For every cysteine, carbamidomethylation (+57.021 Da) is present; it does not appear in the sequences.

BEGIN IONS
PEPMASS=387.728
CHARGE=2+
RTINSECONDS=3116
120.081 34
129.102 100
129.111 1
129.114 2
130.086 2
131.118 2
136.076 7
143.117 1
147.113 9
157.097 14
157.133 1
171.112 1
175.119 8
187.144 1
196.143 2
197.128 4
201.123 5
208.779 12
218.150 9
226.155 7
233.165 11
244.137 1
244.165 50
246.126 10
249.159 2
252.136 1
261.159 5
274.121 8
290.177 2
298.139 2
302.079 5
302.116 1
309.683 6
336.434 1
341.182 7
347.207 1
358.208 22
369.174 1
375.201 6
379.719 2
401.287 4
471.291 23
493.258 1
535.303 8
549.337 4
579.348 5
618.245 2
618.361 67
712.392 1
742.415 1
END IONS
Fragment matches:
120.081 immonium F
129.102 a2
130.086 y1-NH3
147.113 y1
157.097 b2
226.155 y2-H2O
233.165 int(FL-CO)
244.165 y2
261.159 int(FL)
309.683 y5++
341.182 y3-NH3
358.208 y3
375.201 int(FLN)
471.291 y4
618.361 y5
Peptide: GVFLNPK - 0.99
Molecular formula: C37H59N9O9
Calculated mass: 773.4436 Da
Bond coverage: 5 of 6
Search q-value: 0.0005
Source protein: Phosphate ABC transporter ATP-binding protein (BSQ49_08560, A0A3S6QQD5)
Residues: 232-238
Organism: Liquorilactobacillus hordei

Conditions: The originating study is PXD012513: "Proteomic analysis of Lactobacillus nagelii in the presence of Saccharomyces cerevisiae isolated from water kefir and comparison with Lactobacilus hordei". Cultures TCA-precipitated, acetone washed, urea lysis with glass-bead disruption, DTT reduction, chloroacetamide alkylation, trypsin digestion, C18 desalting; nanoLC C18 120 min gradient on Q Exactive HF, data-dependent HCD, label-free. The digest was prepared with trypsin. Acquisition details: instrument Q Exactive HF, fragmentation HCD.